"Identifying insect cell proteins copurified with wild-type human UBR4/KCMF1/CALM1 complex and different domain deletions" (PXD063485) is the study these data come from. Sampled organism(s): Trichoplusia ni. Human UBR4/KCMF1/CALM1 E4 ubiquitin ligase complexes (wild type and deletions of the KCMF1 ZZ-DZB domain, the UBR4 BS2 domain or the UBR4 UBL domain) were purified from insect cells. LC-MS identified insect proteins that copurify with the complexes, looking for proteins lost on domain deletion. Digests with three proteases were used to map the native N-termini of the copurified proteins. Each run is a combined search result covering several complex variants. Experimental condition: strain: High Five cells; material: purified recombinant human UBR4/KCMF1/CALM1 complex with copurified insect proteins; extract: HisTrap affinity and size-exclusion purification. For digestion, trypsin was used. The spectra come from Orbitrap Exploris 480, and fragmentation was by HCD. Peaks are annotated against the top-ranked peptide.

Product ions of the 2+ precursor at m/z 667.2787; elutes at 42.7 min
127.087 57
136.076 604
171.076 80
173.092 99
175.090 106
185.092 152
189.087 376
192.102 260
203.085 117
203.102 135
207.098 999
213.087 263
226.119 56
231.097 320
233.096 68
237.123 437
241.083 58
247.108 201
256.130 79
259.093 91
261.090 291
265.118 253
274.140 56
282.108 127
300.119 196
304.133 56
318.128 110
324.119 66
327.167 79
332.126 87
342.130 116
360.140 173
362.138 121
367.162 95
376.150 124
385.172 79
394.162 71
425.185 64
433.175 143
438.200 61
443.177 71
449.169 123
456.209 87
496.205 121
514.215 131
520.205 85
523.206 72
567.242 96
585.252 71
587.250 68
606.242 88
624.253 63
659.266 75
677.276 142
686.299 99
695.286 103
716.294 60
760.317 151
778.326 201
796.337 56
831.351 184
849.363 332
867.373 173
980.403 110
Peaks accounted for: 207.098 -> y2+ +TS, 265.118 -> b2+ +YT, 394.162 -> b3+ +E, 523.206 -> b4+ +E, 624.253 -> b5+ +T, 695.286 -> b6+ +A, 796.337 -> b7+ +T, 867.373 -> b8+ +A, 189.087 -> y2-H2O+, 318.128 -> y3-H2O+, 449.169 -> y4-H2O+, 520.205 -> y5-H2O+, 247.108 -> b2-H2O+, 376.150 -> b3-H2O+, 606.242 -> b5-H2O+, 677.276 -> b6-H2O+, 778.326 -> b7-H2O+, 849.363 -> b8-H2O+, 980.403 -> b9-H2O+, 237.123 -> a2+, 173.092 -> internal-TA, 175.090 -> internal-AM-CO, 203.085 -> internal-AM, 203.102 -> internal-TE-CO, 213.087 -> internal-TE-H2O, 231.097 -> internal-TE, 233.096 -> internal-ME-CO, 241.083 -> internal-EE-H2O, 256.130 -> internal-TAT-H2O, 259.093 -> internal-EE, 261.090 -> internal-ME, 274.140 -> internal-TAT, 304.133 -> internal-TAM, 332.126 -> internal-AME, 342.130 -> internal-TEE-H2O, 360.140 -> internal-TEE, 362.138 -> internal-MET, 433.175 -> internal-TAME, 136.076 -> Imm-Y
Best candidate: YTEETATAMETS 99%
Molecular formula: C54H84N12O25S
Explained intensity: 73%
Backbone bonds with an ion: 8 of 11
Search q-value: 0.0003
Protein match: 60S ribosomal protein L26 (LOC113505833, A0A7E5WUF4)
Protein positions: 137-148
Organism: Trichoplusia ni
Observed mass: 1332.543 Da